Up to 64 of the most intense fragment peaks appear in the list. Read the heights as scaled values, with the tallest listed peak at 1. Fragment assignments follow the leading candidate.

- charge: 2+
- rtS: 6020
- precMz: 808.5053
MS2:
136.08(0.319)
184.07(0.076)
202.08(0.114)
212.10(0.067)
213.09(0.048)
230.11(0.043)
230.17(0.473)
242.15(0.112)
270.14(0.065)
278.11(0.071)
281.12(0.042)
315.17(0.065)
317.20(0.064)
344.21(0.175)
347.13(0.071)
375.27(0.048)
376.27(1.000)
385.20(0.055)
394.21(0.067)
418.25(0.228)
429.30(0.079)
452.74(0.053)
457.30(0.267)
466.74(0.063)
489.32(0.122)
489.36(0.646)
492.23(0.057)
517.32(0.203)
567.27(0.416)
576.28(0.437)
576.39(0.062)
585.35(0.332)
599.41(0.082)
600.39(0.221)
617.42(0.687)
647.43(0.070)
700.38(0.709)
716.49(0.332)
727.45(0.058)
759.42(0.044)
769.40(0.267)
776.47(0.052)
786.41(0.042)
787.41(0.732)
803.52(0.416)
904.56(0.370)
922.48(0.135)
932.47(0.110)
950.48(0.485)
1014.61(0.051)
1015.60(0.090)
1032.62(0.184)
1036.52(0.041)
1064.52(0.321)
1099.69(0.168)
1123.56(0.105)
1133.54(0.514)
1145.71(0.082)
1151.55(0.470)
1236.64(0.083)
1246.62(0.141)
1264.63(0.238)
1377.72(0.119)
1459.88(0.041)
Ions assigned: 376.27 is y1 +K[TMT6plex], 489.36 is y2 +L, 576.39 is y3 +S, 647.43 is y4 +A, 776.47 is y5 +E, 1099.69 is y8 +PLL, 317.20 is b1 +[TMT6plex]-S, 418.25 is b2 +T, 517.32 is b3 +V, 727.45 is b5 +PL, 489.32 is a3, 230.17 is tag ion
Suggested sequence: [TMT6plex]-STVPLLEASLK[TMT6plex]
Estimated probability: 0.99
Modifications: a TMT 6/10/11-plex tag on the N-terminus and a TMT 6/10/11-plex tag on K11
Error: -0.1 ppm
Share of listed intensity explained: 23%
Cleavages seen: 9 of 10
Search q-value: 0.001
Protein match: Nucleoporin Nup37 (Nup37, Q9VBU8)
Protein positions: 280-290
Protein's organism: Drosophila melanogaster
Observed mass: 1614.996 Da
Order not fixed by the main ion series: P4-L5

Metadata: Sample source (organism): Drosophila melanogaster. Recorded for this sample: run type: fraction series; strain: w1118; material: thorax (skeletal muscle), male; mixed conditions: age 1 week and 8 weeks; fraction: 2. The digest was prepared with trypsin. Acquisition details: instrument Orbitrap Fusion, fragmentation HCD.